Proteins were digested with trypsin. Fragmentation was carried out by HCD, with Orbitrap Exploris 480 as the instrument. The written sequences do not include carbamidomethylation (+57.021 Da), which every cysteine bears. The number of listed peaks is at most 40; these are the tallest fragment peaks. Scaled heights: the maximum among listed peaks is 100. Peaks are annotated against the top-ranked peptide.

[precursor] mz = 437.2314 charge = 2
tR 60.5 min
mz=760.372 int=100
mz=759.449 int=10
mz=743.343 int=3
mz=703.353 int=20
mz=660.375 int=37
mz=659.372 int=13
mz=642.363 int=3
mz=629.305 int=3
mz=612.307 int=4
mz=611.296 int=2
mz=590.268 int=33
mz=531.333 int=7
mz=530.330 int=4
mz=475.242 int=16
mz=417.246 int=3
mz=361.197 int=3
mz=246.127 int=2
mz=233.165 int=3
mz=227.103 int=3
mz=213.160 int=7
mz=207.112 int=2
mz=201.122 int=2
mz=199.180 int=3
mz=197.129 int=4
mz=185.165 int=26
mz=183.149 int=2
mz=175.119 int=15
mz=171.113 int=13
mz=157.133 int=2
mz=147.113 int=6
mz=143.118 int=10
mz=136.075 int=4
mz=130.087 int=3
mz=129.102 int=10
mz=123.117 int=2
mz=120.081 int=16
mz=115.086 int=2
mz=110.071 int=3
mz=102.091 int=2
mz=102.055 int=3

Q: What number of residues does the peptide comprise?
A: 7 residues long.

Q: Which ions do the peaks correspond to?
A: 175.119 y1 +R, 361.197 y2 +W, 475.242 y3 +N, 590.268 y4 +D, 703.353 y5 +I, 760.372 y6 +G, 171.113 b2 +IG, 743.343 y6-NH3, 143.118 a2

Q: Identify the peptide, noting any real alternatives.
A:
* IGIDNWR [99%]